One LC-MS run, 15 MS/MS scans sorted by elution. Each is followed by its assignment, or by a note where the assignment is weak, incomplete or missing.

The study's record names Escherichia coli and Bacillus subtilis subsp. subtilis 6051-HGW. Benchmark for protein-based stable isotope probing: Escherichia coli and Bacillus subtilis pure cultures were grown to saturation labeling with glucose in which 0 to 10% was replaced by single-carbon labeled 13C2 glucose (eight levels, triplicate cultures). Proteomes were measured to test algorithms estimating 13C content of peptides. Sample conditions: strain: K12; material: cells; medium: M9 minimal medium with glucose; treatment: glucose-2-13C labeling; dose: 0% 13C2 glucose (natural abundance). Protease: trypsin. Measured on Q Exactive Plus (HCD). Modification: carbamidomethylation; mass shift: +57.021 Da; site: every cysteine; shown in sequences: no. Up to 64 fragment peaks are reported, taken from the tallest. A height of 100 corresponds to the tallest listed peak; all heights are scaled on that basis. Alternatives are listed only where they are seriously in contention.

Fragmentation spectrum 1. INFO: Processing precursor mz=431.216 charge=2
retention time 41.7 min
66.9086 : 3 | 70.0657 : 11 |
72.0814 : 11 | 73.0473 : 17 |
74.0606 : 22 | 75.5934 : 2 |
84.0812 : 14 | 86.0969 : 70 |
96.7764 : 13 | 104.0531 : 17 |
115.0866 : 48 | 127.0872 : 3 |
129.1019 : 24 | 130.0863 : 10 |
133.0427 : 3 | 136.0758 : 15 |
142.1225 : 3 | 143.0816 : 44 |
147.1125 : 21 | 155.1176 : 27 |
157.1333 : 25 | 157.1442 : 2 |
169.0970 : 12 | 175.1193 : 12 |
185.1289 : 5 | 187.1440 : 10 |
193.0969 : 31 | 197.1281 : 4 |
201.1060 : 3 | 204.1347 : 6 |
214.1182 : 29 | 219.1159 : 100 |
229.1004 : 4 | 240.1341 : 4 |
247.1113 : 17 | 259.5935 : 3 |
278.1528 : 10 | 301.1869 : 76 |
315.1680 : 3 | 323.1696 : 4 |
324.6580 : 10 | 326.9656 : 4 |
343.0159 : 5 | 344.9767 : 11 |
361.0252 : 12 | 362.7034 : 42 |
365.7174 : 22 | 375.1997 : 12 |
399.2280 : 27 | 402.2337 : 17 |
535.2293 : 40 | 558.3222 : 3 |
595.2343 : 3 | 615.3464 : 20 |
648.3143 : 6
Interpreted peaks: [(86.0969, "imm L/I"), (115.0866, "a(2)"), (133.0427, "imm C(cam)"), (143.0816, "b(2)"), (175.1193, "y(1)"), (214.1182, "b(3)"), (324.6580, "y(5)^2"), (375.1997, "y(3)"), (535.2293, "y(4)"), (648.3143, "y(5)")]
Candidate: AAAICAER
Certainty: secure
Chemical formula: C34H60N12O12S
Backbone bonds with an ion: 5 of 7
Likely also present: M[Oxidation]VGGVTPGK/2 at m/z 431.23, with y(1) 147.1125, y(2) 204.1347, b(2) 247.1113, y(3) 301.1869, y(4) 402.2337, y(6) 558.3222, y(7) 615.3464

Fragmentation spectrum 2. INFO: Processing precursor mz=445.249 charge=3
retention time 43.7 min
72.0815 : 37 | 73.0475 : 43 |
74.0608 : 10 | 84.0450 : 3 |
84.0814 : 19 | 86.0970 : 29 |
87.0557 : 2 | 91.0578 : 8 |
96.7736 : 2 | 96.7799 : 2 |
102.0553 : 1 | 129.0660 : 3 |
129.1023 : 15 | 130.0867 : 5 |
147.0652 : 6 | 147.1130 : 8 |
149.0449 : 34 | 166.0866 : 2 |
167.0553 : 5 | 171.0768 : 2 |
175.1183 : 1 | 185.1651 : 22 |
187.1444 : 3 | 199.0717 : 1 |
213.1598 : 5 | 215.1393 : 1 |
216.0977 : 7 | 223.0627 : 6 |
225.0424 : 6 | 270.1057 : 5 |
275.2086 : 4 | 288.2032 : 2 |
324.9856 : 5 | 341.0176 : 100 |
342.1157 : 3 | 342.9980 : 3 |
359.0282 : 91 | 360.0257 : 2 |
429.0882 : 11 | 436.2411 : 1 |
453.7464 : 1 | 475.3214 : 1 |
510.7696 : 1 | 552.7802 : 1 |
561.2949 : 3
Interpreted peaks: [(72.0815, "imm V"), (74.0608, "y(1)^2"), (84.0450, "imm E-H2O"), (84.0814, "imm K-NH3"), (86.0970, "imm L/I"), (87.0557, "imm N"), (102.0553, "imm E"), (129.1023, "y(1)-H2O"), (130.0867, "y(1)-NH3"), (147.1130, "y(1)"), (185.1651, "a(2)"), (213.1598, "b(2)"), (275.2086, "y(2)"), (453.7464, "y(8)^2"), (475.3214, "y(4)"), (510.7696, "y(9)^2"), (552.7802, "y(10)-NH3^2"), (561.2949, "y(10)^2")]
Candidate: VLTNSETNSIKK
Certainty: secure
Chemical formula: C56H100N16O21
Backbone bonds with an ion: 6 of 11

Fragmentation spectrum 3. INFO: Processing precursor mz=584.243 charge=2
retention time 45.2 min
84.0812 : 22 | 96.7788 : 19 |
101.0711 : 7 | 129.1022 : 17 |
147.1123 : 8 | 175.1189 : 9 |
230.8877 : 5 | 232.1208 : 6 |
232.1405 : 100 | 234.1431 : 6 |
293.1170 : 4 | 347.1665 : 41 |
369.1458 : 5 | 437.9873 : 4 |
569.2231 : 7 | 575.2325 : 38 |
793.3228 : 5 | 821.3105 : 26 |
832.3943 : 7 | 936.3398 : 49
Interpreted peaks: [(175.1189, "y(1)"), (232.1405, "y(2)"), (347.1665, "y(3)"), (575.2325, "precursor-H2O^2"), (793.3228, "a(6)"), (821.3105, "b(6)"), (936.3398, "b(7)")]
Candidate: RTDDWM[Oxidation]DGR
Certainty: favoured

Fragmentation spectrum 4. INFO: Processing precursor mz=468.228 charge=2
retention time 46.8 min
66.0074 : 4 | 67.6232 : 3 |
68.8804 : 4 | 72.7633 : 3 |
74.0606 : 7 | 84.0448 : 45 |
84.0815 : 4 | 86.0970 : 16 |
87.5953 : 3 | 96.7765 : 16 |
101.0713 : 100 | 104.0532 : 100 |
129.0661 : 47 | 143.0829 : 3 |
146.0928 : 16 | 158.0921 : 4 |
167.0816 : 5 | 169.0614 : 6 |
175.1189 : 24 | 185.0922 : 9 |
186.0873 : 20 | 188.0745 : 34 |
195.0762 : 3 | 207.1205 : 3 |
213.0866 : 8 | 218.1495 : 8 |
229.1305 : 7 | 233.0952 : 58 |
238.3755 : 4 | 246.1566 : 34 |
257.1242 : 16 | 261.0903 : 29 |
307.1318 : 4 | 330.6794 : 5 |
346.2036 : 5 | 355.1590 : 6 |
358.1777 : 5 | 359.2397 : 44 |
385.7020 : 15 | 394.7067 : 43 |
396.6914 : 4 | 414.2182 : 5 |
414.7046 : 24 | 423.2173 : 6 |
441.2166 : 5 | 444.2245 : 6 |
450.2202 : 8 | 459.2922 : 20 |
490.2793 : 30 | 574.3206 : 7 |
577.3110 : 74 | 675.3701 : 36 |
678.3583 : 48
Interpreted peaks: [(74.0606, "imm T"), (84.0448, "imm E-H2O"), (84.0815, "imm K-NH3"), (86.0970, "imm L/I"), (101.0713, "imm Q"), (104.0532, "imm M"), (218.1495, "y(2)"), (233.0952, "a(2)"), (261.0903, "b(2)"), (346.2036, "y(3)"), (459.2922, "y(4)"), (574.3206, "y(5)"), (675.3701, "y(6)")]
Candidate: METDLQAK
Certainty: secure
Chemical formula: C38H66N10O15S
Backbone bonds with an ion: 5 of 7
Likely also present: AGQTSMIAR/2 at m/z 467.74, with b(2) 129.0661, y(1) 175.1189, y(2) 246.1566, b(3) 257.1242, y(3) 359.2397, y(4) 490.2793, y(5) 577.3110, y(6) 678.3583

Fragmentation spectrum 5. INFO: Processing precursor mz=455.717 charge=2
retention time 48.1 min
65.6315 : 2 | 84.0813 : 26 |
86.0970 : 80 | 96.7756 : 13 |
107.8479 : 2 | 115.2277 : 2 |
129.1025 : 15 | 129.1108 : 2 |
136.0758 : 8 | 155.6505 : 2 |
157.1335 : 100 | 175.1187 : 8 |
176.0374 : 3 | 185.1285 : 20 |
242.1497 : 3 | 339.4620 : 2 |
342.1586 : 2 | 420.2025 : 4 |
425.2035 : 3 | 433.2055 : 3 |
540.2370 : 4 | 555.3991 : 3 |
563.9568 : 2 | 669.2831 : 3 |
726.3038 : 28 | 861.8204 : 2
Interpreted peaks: [(86.0970, "imm L/I"), (136.0758, "imm Y"), (157.1335, "a(2)"), (175.1187, "y(1)"), (185.1285, "b(2)"), (242.1497, "b(3)"), (420.2025, "y(7)^2"), (540.2370, "y(4)"), (669.2831, "y(5)"), (726.3038, "y(6)")]
Candidate: ALGEDSYR
Certainty: secure
Chemical formula: C38H59N11O15
Backbone bonds with an ion: 5 of 7

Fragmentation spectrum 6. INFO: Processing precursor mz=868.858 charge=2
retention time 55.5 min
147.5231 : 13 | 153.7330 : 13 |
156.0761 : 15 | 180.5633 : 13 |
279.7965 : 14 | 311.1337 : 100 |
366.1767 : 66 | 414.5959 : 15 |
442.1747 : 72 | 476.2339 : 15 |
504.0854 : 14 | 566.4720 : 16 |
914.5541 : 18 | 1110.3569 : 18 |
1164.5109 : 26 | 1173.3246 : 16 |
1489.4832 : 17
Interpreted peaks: [(156.0761, "y(1)"), (311.1337, "b(3)"), (442.1747, "b(4)"), (1164.5109, "y(11)")]
Candidate: [Gln->pyro-Glu]-QQAMMEGQQEGGHVSH
Certainty: probable
Chemical formula: C69H105N23O26S2
Backbone bonds with an ion: 4 of 15

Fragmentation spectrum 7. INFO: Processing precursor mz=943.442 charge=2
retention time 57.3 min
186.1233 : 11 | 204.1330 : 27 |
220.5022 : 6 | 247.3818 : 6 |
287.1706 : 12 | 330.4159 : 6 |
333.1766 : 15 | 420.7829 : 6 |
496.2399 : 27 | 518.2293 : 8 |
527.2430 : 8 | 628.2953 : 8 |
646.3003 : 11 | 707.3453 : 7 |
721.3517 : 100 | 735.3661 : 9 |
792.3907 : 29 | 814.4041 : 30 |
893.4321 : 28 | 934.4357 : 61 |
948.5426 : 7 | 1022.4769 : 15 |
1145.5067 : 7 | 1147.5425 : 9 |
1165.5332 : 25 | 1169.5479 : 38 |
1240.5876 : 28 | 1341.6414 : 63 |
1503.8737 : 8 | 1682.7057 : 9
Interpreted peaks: [(186.1233, "y(2)-H2O"), (204.1330, "y(2)"), (287.1706, "TGK internal"), (333.1766, "y(3)"), (496.2399, "y(4)"), (527.2430, "b(5)-H2O"), (628.2953, "b(6)-H2O"), (646.3003, "b(6)"), (721.3517, "y(6)"), (735.3661, "y(13)^2"), (792.3907, "y(7)"), (814.4041, "y(15)^2"), (893.4321, "y(8)"), (934.4357, "precursor-H2O^2"), (1022.4769, "y(9)"), (1147.5425, "b(11)-H2O"), (1165.5332, "b(11)"), (1169.5479, "y(10)"), (1240.5876, "y(11)"), (1341.6414, "y(12)")]
Candidate: EETGKTAFETAPQYEGK
Certainty: secure
Chemical formula: C82H124N20O31
Backbone bonds with an ion: 12 of 16

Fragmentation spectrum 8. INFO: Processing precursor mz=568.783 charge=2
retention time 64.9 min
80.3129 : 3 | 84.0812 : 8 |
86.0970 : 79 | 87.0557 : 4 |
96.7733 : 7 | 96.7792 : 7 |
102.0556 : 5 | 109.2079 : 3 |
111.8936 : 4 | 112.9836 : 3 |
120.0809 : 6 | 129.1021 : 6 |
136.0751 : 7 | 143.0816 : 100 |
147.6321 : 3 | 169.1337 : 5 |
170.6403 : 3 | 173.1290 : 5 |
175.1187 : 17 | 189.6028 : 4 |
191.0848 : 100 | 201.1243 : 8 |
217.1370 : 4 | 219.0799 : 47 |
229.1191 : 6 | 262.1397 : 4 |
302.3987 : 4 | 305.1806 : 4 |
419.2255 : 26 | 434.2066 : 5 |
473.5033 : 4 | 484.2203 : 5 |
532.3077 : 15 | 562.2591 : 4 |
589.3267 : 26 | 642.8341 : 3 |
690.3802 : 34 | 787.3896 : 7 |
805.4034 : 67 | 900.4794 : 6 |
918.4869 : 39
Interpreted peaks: [(84.0812, "imm K-NH3"), (86.0970, "imm L/I"), (129.1021, "y(1)-H2O"), (191.0848, "a(2)"), (201.1243, "ID-CO internal"), (219.0799, "b(2)"), (229.1191, "ID internal"), (305.1806, "y(3)"), (419.2255, "y(5)"), (532.3077, "y(6)"), (589.3267, "y(7)"), (690.3802, "y(8)"), (787.3896, "y(9)-H2O"), (805.4034, "y(9)"), (900.4794, "y(10)-H2O"), (918.4869, "y(10)")]
Candidate: SMIDTGIGGTGK
Certainty: secure
Chemical formula: C46H81N13O18S
Backbone bonds with an ion: 7 of 11

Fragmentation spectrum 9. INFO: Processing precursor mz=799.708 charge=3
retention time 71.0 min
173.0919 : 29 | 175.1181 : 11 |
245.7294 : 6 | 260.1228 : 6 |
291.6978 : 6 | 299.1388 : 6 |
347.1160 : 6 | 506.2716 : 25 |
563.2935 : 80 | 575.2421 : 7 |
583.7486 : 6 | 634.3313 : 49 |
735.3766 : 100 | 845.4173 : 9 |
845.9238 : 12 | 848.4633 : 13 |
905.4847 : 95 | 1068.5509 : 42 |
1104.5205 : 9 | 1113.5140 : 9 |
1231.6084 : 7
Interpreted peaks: [(173.0919, "b(2)"), (175.1181, "y(1)"), (260.1228, "b(3)"), (506.2716, "y(4)"), (563.2935, "y(5)"), (575.2421, "b(11)-NH3^2"), (583.7486, "b(11)^2"), (634.3313, "y(6)"), (735.3766, "y(7)"), (848.4633, "y(8)"), (905.4847, "y(9)"), (1068.5509, "y(10)"), (1231.6084, "y(11)")]
Candidate: TASSGDYNKNQYYGITAGPAYR
Certainty: secure
Chemical formula: C105H153N29O36
Backbone bonds with an ion: 11 of 21

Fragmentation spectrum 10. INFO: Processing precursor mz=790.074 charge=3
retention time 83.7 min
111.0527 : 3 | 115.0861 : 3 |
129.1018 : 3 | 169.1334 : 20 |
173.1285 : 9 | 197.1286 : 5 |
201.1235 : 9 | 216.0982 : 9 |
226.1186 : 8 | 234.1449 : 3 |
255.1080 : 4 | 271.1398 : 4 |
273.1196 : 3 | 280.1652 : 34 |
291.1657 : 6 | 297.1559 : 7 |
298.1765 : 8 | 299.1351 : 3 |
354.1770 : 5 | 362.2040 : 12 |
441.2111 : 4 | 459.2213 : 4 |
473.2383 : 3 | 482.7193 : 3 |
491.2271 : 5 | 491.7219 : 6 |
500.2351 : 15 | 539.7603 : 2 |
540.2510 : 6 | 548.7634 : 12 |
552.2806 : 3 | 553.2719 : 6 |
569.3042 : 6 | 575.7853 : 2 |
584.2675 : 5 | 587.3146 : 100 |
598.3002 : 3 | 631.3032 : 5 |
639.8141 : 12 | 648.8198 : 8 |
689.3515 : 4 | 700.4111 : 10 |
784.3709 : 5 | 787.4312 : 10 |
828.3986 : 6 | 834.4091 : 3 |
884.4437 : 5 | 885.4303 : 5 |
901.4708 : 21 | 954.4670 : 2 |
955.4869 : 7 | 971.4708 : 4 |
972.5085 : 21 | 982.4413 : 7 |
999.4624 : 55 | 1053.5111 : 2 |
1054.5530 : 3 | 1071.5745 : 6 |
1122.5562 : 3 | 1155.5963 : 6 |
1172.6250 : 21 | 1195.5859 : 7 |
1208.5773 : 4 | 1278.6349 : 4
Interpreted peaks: [(129.1018, "y(1)-H2O"), (169.1334, "PV-CO internal"), (173.1285, "TV-CO internal"), (197.1286, "PV internal"), (201.1235, "TV internal"), (216.0982, "b(2)"), (226.1186, "PQ internal"), (234.1449, "y(2)"), (255.1080, "ANS-H2O internal"), (273.1196, "ANS internal"), (280.1652, "PVT-H2O internal"), (291.1657, "y(3)"), (297.1559, "PQA internal"), (298.1765, "PVT internal"), (299.1351, "b(3)-H2O"), (354.1770, "PQAG internal"), (362.2040, "y(4)"), (441.2111, "PQAGS internal"), (473.2383, "y(5)-NH3"), (491.2271, "b(9)-H2O^2"), (491.7219, "b(9)-NH3^2"), (500.2351, "b(9)^2"), (539.7603, "b(10)-H2O^2"), (540.2510, "b(10)-NH3^2"), (548.7634, "b(10)^2"), (553.2719, "b(5)"), (569.3042, "y(6)-H2O"), (587.3146, "y(6)"), (598.3002, "b(11)^2"), (639.8141, "b(12)-H2O^2"), (648.8198, "b(12)^2"), (689.3515, "b(13)-H2O^2"), (787.4312, "y(8)"), (828.3986, "b(7)"), (834.4091, "b(16)^2"), (884.4437, "y(9)-NH3"), (901.4708, "y(9)"), (955.4869, "y(10)-NH3"), (971.4708, "a(9)"), (972.5085, "y(10)"), (982.4413, "b(9)-NH3"), (999.4624, "b(9)"), (1054.5530, "y(11)-NH3"), (1071.5745, "y(11)"), (1155.5963, "y(12)-NH3"), (1172.6250, "y(12)"), (1195.5859, "b(11)")]
Candidate: SQTVHFQGNPVTVANSIPQAGSK at M+1
Certainty: probable
Chemical formula: C102H163N31O34
Backbone bonds with an ion: 15 of 22

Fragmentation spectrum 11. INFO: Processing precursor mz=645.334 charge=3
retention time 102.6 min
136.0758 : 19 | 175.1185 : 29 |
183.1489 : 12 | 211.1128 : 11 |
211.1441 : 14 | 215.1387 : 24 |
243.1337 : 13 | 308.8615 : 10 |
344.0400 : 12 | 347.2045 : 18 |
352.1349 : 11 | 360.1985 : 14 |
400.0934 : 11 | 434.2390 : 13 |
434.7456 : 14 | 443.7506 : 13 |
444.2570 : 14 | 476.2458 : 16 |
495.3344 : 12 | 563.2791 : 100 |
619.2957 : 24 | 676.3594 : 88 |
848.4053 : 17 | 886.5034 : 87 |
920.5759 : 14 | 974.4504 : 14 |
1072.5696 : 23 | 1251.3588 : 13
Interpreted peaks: [(175.1185, "y(1)"), (183.1489, "PL-CO internal"), (211.1441, "PL internal"), (215.1387, "a(2)"), (243.1337, "b(2)"), (347.2045, "y(3)"), (434.7456, "y(8)-H2O^2"), (443.7506, "y(8)^2"), (476.2458, "y(4)"), (563.2791, "y(5)"), (676.3594, "y(6)"), (886.5034, "y(8)"), (1072.5696, "y(10)")]
Candidate: LEFTGQSVDAPLLSETAR
Certainty: probable
Chemical formula: C84H136N22O30
Backbone bonds with an ion: 8 of 17

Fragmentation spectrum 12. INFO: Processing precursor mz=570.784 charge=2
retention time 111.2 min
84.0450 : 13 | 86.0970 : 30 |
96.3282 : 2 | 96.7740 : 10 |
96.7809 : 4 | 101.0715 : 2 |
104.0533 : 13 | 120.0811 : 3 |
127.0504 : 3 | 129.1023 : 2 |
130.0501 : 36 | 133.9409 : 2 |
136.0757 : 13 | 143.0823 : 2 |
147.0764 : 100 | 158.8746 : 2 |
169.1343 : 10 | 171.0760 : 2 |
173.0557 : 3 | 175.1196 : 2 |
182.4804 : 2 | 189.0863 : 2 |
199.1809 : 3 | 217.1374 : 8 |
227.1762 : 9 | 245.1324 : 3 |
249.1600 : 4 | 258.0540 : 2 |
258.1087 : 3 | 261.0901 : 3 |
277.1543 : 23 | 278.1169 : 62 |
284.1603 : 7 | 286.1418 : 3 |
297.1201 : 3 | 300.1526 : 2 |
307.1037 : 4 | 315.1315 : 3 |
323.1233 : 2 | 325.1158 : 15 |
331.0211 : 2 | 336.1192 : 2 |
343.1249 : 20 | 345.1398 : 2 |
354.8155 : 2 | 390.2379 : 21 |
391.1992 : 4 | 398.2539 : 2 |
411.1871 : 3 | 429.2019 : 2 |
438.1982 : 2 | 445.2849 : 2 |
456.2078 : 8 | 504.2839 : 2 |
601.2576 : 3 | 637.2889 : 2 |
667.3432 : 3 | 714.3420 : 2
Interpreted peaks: [(84.0450, "imm Q-NH3"), (86.0970, "imm L/I"), (101.0715, "imm Q"), (104.0533, "imm M"), (130.0501, "y(1)-NH3"), (136.0757, "imm Y"), (147.0764, "y(1)"), (171.0760, "ST-H2O internal"), (173.0557, "b(2)"), (189.0863, "ST internal"), (199.1809, "LL-CO internal"), (217.1374, "LM-CO internal"), (227.1762, "LL internal"), (245.1324, "LM internal"), (249.1600, "IY-CO internal"), (261.0901, "y(2)-NH3"), (277.1543, "IY internal"), (278.1169, "y(2)"), (343.1249, "b(4)-H2O"), (390.2379, "IYL internal"), (391.1992, "y(3)"), (456.2078, "b(5)-H2O"), (504.2839, "y(4)"), (637.2889, "b(6)"), (667.3432, "y(5)")]
Candidate: GDSTIYLLMQ
Certainty: secure
Chemical formula: C50H81N11O17S
Backbone bonds with an ion: 6 of 9

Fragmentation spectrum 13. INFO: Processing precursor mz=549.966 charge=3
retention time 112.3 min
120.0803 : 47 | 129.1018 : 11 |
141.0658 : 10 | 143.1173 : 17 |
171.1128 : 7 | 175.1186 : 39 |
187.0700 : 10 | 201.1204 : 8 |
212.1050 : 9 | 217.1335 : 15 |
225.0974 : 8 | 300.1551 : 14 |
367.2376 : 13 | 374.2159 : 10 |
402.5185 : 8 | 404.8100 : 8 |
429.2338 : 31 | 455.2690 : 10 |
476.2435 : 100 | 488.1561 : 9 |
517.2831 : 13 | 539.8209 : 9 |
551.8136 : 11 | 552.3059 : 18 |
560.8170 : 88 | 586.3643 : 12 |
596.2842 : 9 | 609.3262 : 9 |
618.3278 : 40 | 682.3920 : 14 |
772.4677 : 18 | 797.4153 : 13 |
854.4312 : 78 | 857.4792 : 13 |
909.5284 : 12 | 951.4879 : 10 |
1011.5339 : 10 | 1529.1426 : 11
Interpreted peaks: [(175.1186, "y(1)"), (187.0700, "b(2)"), (300.1551, "b(3)"), (455.2690, "y(8)^2"), (551.8136, "y(10)-H2O^2"), (552.3059, "y(10)-NH3^2"), (560.8170, "y(10)^2"), (586.3643, "y(5)"), (609.3262, "y(11)-H2O^2"), (618.3278, "y(11)^2"), (772.4677, "y(7)"), (909.5284, "y(8)")]
Candidate: EGLIDPNHSVQIGIR
Certainty: secure
Chemical formula: C71H118N22O23
Backbone bonds with an ion: 8 of 14

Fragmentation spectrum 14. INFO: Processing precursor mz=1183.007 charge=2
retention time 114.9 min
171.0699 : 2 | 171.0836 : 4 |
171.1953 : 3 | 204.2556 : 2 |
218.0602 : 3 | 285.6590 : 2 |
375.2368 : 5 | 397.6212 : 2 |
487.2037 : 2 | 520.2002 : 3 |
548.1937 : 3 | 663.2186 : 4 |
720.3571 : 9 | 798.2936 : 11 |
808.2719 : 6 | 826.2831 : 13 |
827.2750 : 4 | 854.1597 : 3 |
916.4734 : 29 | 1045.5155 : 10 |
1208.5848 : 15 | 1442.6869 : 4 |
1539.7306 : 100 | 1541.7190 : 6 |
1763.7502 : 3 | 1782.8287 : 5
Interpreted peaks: [(218.0602, "GC internal"), (375.2368, "y(3)"), (720.3571, "y(6)"), (798.2936, "a(7)"), (808.2719, "b(7)-H2O"), (826.2831, "b(7)"), (916.4734, "y(8)"), (1045.5155, "y(9)"), (1208.5848, "y(10)"), (1442.6869, "y(12)"), (1539.7306, "y(13)"), (1782.8287, "y(15)")]
Candidate: YDSGCGWPSFYEPVSEESIR
Certainty: probable
Chemical formula: C105H145N25O36S
Backbone bonds with an ion: 8 of 19

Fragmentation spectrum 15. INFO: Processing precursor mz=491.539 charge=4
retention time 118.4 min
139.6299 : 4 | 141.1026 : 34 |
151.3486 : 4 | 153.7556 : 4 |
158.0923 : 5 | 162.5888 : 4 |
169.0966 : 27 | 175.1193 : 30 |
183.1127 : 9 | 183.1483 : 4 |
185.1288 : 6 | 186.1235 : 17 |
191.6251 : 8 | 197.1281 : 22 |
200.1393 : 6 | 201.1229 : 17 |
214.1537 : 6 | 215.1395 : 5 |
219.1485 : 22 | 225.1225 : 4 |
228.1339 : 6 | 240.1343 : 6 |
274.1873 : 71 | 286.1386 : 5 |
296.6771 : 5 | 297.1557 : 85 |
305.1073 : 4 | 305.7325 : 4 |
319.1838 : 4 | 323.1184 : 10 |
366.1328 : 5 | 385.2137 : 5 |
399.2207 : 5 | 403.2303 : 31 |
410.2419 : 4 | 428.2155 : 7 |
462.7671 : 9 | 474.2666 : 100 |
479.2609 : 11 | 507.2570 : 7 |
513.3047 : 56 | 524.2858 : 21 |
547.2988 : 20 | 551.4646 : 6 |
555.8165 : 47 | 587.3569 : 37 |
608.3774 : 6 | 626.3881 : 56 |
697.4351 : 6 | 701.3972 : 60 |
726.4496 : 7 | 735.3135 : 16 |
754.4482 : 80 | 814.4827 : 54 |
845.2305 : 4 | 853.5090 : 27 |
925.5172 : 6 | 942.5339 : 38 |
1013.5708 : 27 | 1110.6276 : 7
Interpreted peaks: [(141.1026, "PA-CO internal"), (158.0923, "y(1)-NH3"), (169.0966, "PA internal"), (175.1193, "y(1)"), (185.1288, "IA internal"), (197.1281, "VP internal"), (200.1393, "IN-CO internal"), (228.1339, "IN internal"), (274.1873, "y(2)"), (286.1386, "VAD internal"), (297.1557, "PAQ internal"), (385.2137, "y(3)-H2O"), (403.2303, "y(3)"), (410.2419, "PAQI internal"), (428.2155, "NIAE internal"), (462.7671, "y(8)-H2O^2"), (474.2666, "y(4)"), (513.3047, "b(5)"), (524.2858, "PAQIN internal"), (547.2988, "y(10)-NH3^2"), (555.8165, "y(10)^2"), (587.3569, "y(5)"), (608.3774, "b(6)-H2O"), (626.3881, "b(6)"), (697.4351, "b(7)"), (701.3972, "y(6)"), (726.4496, "a(8)"), (754.4482, "b(8)"), (814.4827, "y(7)"), (853.5090, "b(9)"), (925.5172, "y(8)-NH3"), (942.5339, "y(8)"), (1013.5708, "y(9)"), (1110.6276, "y(10)")]
Candidate: KVVADIAGVPAQINIAEVR
Certainty: secure
Chemical formula: C87H151N25O26
Backbone bonds with an ion: 14 of 18